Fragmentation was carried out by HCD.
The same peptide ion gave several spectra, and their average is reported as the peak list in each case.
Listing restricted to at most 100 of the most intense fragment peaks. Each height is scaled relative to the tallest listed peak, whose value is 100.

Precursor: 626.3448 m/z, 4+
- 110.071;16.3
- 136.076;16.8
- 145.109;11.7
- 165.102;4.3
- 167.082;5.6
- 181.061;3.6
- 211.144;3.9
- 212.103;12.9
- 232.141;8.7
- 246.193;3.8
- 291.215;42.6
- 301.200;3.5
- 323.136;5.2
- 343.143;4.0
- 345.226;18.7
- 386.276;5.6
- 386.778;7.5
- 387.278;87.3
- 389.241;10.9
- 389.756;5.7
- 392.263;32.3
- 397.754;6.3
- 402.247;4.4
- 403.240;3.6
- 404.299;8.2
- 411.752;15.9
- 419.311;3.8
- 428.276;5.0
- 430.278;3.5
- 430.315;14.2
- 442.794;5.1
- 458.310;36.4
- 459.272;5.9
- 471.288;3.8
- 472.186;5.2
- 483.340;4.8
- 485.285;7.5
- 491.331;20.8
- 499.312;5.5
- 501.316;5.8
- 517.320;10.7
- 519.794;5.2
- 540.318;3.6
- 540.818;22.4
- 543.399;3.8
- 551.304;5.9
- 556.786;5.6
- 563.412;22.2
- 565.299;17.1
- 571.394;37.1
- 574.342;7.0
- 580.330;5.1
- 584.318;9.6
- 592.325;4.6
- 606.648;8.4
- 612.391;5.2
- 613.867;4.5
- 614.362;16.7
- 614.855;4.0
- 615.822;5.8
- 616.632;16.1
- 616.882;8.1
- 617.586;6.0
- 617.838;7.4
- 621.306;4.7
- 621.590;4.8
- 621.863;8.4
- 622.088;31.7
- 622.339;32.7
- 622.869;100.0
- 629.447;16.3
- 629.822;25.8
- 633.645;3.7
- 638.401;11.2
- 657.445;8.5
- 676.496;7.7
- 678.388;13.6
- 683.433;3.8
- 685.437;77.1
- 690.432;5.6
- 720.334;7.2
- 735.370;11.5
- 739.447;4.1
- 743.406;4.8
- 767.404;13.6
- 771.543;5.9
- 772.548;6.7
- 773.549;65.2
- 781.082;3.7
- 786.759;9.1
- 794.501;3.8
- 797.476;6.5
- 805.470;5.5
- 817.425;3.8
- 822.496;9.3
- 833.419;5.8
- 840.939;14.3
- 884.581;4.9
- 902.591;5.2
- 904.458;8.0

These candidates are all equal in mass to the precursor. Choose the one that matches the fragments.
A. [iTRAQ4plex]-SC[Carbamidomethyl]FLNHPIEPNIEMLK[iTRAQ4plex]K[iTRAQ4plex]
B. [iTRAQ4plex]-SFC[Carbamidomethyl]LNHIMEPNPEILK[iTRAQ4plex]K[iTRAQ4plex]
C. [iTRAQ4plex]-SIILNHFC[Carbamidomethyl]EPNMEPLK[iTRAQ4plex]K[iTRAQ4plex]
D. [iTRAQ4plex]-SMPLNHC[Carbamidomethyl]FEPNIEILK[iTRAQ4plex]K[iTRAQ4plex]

[iTRAQ4plex]-SIILNHFC[Carbamidomethyl]EPNMEPLK[iTRAQ4plex]K[iTRAQ4plex], choice C. Matched b and y ions: 4 for A, 6 for B, 23 for C and 4 for D.

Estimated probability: 99%
Annotated peaks: 110.071 imm H | 145.109 cleaved tag | 211.144 internal-PL | 212.103 internal-PN | 232.141 b(1) | 291.215 y(1) | 343.143 internal-PNM | 345.226 b(2) | 387.278 y(4)++ | 403.240 b(6)-NH3++ | 411.752 b(6)++ | 430.315 a(3) | 442.794 y(5)-H2O++ | 458.310 b(3) | 472.186 internal-EPNM | 483.340 internal-PLK[iTRAQ4plex] | 485.285 b(7)++ | 517.320 y(6)++ | 543.399 a(4) | 556.786 b(8)-NH3++ | 563.412 y(2) | 565.299 b(8)++ | 571.394 b(4) | 574.342 y(7)++ | 606.648 y(12)+++ | 612.391 internal-EPLK[iTRAQ4plex] | 613.867 y(8)-H2O++ | 621.306 b(9)-NH3++ | 622.088 parent-NH3++++ | 622.339 parent-NH3++++ M+1 | 622.869 y(8)++ | 629.822 b(9)++ | 657.445 a(5) | 676.496 y(3) | 678.388 y(9)-H2O++ | 685.437 b(5) | 735.370 b(11)++ | 767.404 y(10)++ | 773.549 y(4) | 794.501 a(6) | 805.470 b(6)-NH3 | 822.496 b(6) | 840.939 y(11)++ | 884.581 y(5)-H2O | 902.591 y(5)